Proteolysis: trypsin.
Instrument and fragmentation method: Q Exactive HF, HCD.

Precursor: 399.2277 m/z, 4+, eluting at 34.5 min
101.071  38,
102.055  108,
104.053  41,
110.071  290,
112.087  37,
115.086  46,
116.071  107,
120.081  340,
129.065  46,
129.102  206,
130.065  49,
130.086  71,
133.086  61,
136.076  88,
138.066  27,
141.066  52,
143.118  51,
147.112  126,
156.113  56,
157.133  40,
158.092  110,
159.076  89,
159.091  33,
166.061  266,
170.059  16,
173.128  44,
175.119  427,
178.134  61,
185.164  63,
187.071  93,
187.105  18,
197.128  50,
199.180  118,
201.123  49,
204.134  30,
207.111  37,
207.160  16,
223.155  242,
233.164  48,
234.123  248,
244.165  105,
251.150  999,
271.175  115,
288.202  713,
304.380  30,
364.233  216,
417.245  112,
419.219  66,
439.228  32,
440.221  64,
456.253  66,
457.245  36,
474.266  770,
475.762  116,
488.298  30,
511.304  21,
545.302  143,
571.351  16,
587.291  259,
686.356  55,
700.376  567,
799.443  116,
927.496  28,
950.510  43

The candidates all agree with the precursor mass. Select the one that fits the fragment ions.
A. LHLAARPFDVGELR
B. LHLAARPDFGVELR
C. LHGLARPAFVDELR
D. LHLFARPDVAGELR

Candidate D, LHLFARPDVAGELR. The b and y ions that match come to 6 for A, 5 for B, 4 for C and 10 for D.

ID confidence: confident
Assigned peaks: int. AG-CO = 101.071 | E immonium = 102.055 | H immonium = 110.071 | R-NH3 immonium = 112.087 | F immonium = 120.081 | int. AG = 129.065 | y1-NH3 = 158.092 | int. GE-CO = 159.076 | y1 = 175.119 | int. GE = 187.071 | a2 = 223.155 | b2 = 251.150 | y2-NH3 = 271.175 | y2 = 288.202 | b3 = 364.233 | y3 = 417.245 | int. ARPD = 440.221 | y4-H2O = 456.253 | y4 = 474.266 | b8²⁺ = 475.762 | int. LFAR = 488.298 | b4 = 511.304 | y5 = 545.302 | b8 = 950.510